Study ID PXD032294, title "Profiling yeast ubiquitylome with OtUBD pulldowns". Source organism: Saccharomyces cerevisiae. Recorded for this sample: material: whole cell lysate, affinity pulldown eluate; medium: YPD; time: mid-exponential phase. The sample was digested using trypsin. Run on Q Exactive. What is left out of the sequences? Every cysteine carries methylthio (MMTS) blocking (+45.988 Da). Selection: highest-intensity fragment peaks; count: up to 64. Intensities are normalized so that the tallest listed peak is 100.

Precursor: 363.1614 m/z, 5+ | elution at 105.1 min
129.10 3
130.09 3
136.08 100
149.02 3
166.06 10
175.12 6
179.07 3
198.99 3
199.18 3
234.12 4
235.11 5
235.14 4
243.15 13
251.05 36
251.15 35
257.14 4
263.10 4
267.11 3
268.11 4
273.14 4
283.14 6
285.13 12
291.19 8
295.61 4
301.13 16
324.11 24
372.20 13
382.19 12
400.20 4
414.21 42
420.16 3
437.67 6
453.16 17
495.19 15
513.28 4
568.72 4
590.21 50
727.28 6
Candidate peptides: {"IHYVYFDFHHECR": "99%"}
Modifications: only the fixed ones | Chemical formula: C84H110N22O20S2 | Theoretical neutral mass: 1810.7708 Da | Mass error: -0.1 ppm | Bonds covered: 11 of 12 | Measured neutral mass: 1810.771 Da
Marked peaks:
| m/z | ion |
|---|---|
| 136.08 | imm Y |
| 590.21 | y4 |
| 414.21 | b3 |
| 251.15 | b2 |
| 324.11 | y2 |
| 453.16 | y3 |
| 301.13 | internal HY |
| 495.19 | y7²⁺ |
| 285.13 | internal FH |
| 727.28 | y5 |
| 437.67 | y6²⁺ |
| 175.12 | y1 |
| 235.11 | internal FD-CO |
| 568.72 | y8²⁺ |
| 513.28 | b4 |
| 400.20 | internal HYV |
| 273.14 | internal HY-CO |
| 263.10 | internal FD |
| 257.14 | internal FH-CO |
| 295.61 | y4²⁺ |
| 267.11 | internal HE |